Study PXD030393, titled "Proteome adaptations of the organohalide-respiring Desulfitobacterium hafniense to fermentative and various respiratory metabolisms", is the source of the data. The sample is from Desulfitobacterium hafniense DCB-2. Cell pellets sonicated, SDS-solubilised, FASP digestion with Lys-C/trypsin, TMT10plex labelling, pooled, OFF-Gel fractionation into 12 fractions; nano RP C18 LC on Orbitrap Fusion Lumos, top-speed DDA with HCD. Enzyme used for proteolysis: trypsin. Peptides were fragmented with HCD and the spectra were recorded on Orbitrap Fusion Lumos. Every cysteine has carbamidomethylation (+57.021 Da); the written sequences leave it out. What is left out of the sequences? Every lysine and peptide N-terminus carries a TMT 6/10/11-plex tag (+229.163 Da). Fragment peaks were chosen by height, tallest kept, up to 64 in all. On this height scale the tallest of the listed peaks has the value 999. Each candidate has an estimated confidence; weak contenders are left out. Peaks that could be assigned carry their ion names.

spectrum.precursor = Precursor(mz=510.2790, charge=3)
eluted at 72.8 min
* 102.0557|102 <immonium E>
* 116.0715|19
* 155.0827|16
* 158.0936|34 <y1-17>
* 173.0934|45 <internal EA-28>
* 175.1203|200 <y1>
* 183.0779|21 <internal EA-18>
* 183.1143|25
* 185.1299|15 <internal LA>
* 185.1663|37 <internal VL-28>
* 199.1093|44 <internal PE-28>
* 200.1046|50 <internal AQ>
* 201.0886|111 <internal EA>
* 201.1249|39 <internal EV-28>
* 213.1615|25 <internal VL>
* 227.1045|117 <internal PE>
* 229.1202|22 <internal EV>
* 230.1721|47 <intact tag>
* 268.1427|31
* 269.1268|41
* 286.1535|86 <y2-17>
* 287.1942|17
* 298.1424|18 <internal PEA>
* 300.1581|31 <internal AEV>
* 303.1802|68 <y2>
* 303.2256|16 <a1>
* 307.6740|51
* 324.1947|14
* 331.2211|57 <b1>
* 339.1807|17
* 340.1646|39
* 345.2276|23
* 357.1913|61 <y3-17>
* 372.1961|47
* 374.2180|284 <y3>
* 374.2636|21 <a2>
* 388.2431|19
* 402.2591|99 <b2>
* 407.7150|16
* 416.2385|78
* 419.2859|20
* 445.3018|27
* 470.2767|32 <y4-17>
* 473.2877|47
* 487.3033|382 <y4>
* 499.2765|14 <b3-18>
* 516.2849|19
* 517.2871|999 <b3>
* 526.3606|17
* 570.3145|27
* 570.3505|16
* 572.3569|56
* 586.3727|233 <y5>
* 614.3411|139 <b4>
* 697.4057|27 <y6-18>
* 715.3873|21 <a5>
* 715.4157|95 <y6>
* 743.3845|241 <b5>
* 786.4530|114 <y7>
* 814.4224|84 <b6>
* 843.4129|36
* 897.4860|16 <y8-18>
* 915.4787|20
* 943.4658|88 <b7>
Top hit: TADPEAEVLAQR
Confidence: very high
PTMs: only the fixed ones
Chemical formula: C62[13C]4H110N17[15N]O23
Calculated monoisotopic mass: 1527.8096 Da
Precursor error: +3.7 ppm
Matched intensity: 85%
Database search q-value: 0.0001
Source protein: Glutamine synthetase catalytic region (Dhaf_1327, B8G265)
Position in protein: 606-617
Taxon: Desulfitobacterium hafniense
Observed mass: 1527.815 Da
Stretches of unproven order: none
Another precursor seems to contribute: GEPGTGDIVQAVR/3 at m/z 509.95, with y3 345.2276, b2 416.2385, y4 473.2877, b4 570.3145, y5 572.3569, b7 843.4129